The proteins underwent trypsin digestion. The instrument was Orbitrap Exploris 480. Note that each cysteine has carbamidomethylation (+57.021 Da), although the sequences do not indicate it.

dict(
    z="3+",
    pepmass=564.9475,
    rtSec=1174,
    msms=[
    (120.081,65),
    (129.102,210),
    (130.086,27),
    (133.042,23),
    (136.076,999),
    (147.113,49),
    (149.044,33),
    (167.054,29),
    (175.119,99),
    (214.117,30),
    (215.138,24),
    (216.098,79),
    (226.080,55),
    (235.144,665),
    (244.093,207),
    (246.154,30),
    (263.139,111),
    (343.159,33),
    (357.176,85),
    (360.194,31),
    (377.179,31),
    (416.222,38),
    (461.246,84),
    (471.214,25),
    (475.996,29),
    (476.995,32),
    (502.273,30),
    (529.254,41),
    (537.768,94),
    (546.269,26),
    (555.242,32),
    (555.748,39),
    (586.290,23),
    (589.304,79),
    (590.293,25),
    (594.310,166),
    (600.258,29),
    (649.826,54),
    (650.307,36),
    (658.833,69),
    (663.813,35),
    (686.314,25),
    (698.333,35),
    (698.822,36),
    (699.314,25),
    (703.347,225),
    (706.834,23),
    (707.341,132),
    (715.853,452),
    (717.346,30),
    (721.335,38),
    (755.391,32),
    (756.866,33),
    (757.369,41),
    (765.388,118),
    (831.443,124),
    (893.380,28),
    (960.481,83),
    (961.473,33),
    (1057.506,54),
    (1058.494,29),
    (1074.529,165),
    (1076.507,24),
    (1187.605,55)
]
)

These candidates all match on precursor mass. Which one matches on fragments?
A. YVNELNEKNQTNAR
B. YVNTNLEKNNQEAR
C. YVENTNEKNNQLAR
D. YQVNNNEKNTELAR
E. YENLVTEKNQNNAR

A, YVNELNEKNQTNAR. Match counts for b and y ions: 18 for A, 7 for B, 7 for C, 3 for D and 7 for E.

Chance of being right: 99%
Peaks accounted for: y1+ 175.119, y2+ 246.154, y3+ 360.194, y4+ 461.246, y5+ 589.304, y6+ 703.347, y7+ 831.443, y7++ 416.222, y8+ 960.481, y9+ 1074.529, y9++ 537.768, y10+ 1187.605, y10++ 594.310, y11++ 658.833, y12++ 715.853, y13++ 765.388, b2+ 263.139, b3+ 377.179, y6-NH3+ 686.314, y9-NH3+ 1057.506, y9-NH3++ 529.254, y11-H2O++ 649.826, y12-NH3++ 707.341, y13-NH3++ 756.866, a2+ 235.144, int. VN 214.117, int. TN 216.098, int. NE-H2O 226.080, int. NE 244.093, int. VNE 343.159, int. NEL 357.176, imm(Y) 136.076, y13-NH3++ 13C 757.369